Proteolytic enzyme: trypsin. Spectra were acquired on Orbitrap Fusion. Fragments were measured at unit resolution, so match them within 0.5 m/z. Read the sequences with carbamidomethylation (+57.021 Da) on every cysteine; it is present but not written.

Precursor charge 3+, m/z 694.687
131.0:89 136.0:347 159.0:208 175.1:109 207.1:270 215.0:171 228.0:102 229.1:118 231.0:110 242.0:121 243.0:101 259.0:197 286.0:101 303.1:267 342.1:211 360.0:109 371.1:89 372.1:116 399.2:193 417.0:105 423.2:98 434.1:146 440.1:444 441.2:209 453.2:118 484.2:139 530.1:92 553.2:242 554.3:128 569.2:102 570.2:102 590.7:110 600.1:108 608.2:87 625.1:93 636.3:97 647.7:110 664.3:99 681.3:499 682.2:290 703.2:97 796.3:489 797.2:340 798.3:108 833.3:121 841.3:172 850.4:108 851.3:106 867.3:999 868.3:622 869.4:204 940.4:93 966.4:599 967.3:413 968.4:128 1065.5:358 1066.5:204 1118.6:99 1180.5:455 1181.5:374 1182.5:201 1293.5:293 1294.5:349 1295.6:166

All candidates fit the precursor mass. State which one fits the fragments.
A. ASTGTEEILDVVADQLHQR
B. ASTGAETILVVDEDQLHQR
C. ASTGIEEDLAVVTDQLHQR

Best fit: A
b and y ions matched in the spectrum: 18 for A, 9 for B and 8 for C.

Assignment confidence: 99%
Annotated peaks: y1 175.1 | y2 303.1 | y3 440.1 | y4 553.2 | y5 681.3 | y6 796.3 | y7 867.3 | y7 2+ 434.1 | y8 966.4 | y9 1065.5 | y10 1180.5 | y10 2+ 590.7 | y11 1293.5 | y11 2+ 647.7 | y14 2+ 833.3 | b2 159.0 | y2-NH3 286.0 | y5-NH3 664.3 | b3-H2O 242.0 | a2 131.0 | b12 2+ or y16 3+ 608.2 | y5 isotope 682.2 | y7 isotope 868.3 | y8 isotope 967.3 | y9 isotope 1066.5 | y10 isotope 1181.5